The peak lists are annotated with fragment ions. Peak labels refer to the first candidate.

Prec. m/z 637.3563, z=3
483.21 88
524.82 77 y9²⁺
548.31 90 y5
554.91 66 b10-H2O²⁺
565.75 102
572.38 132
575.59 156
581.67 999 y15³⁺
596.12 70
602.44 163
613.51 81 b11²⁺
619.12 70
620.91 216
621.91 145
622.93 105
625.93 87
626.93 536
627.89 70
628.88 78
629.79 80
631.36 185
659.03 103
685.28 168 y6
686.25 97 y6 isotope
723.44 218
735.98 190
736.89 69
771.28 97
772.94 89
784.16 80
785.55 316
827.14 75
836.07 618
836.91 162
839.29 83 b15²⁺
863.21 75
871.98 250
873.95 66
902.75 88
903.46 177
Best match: APLRPDIVTYVHSNISK
Match confidence: fairly confident
Modified residues: none
Theoretical neutral mass: 1909.0421 Da
Error: +2.6 ppm
Share of listed intensity explained: 25%
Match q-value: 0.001
Order not shown by the fragments: A1-P2, L3-V8, T9-V11, S13-I15, S16-K17

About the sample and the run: Protease for the digest: trypsin. Fragment ions were generated by CID. Fragment masses are of low resolution, good to about 0.5 m/z.